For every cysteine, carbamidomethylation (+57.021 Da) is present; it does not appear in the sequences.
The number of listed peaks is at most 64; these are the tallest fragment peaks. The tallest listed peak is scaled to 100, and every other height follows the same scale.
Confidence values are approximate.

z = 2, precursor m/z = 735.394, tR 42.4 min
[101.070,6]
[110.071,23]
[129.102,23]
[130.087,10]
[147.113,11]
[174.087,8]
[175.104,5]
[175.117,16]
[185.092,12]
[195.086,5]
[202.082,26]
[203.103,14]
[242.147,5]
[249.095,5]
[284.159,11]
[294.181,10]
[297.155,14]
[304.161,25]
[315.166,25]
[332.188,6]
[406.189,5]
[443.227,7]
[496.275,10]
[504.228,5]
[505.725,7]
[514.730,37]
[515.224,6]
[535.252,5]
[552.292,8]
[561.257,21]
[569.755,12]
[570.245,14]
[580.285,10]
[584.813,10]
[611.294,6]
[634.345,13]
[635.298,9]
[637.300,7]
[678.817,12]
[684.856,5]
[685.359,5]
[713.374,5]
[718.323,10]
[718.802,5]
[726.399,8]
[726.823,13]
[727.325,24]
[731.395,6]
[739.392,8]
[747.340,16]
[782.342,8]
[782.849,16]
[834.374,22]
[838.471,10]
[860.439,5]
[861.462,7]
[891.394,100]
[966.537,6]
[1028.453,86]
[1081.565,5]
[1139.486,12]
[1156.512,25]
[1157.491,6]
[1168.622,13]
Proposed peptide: TTVSDKVKDTTFK, very high
Modifications: none | Elemental formula: C64H108N16O23 | Monoisotopic mass: 1468.7773 Da | Cleavages seen: 9 of 12 | From protein: Uncharacterized protein (DPMN_000739, A0A9D4MH89) | Observed mass: 1468.773 Da
Fragment annotation:
129.102	y1-18
130.087	y1-17
147.113	y1
175.104	a2
185.092	b2-18
203.103	b2
284.159	b3-18
294.181	y2
496.275	y4
504.228	b5
580.285	b11-17^2
584.813	y10^2
611.294	y5
634.345	y11^2
713.374	b7-18
726.399	precursor-18^2
731.395	b7
739.392	y6
838.471	y7
1168.622	y10

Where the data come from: The sample under study is from Dreissena rostriformis bugensis. The sample: material: digestive gland. Cleaved with trypsin. Acquired on Q Exactive HF-X.